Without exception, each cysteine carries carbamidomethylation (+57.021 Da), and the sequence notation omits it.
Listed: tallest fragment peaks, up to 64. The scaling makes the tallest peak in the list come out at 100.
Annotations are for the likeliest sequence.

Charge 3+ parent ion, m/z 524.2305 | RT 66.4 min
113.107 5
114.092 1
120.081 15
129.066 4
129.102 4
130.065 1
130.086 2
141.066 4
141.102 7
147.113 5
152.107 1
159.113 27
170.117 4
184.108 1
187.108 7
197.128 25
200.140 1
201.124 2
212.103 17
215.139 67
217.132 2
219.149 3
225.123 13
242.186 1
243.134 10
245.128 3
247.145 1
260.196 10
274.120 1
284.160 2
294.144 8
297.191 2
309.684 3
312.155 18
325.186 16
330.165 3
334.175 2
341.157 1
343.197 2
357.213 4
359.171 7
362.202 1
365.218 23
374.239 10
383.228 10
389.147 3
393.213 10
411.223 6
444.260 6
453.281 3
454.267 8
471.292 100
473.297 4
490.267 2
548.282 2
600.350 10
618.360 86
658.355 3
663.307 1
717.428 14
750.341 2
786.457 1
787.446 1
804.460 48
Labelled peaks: 147.113 = y(1)+ +K | 362.202 = y(3)+ +TN | 548.282 = y(4)+ +W | 663.307 = y(5)+ +D | 750.341 = y(6)+ +S | 274.120 = b(2)+ +LC | 389.147 = b(3)+ +D | 129.102 = y(1)-H2O+ | 130.086 = y(1)-NH3+ | 120.081 = imm. F
Suggested sequence: LCDVADFSDWTNK 90%
PTMs: only the fixed ones; Calculated mass: 1569.6770 Da; Error: -4.6 ppm; Backbone bonds with an ion: 7 of 12; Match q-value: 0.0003; Protein: Putative lipoprotein (PBR_0365, D8DY16); Location: 299-311; Neutral mass: 1569.670 Da; Order not fixed by the main ion series: L1-C2, V4-F7, T11-N12
Probable second peptide in the scan: ELSVFPNLK [z=2] - 243.134 = b(2)+ | 260.196 = y(2)+ | 330.165 = b(3)+ | 374.239 = y(3)+ | 471.292 = y(4)+ | 618.360 = y(5)+ | 717.428 = y(6)+ | 804.460 = y(7)+

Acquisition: The sample is from Segatella baroniae B14. Conditions of this sample: strain: B14; material: cells; medium: M2-B. Protein cleavage by trypsin. The peptide ions were fragmented by HCD; the mass spectrometer was Q Exactive HF.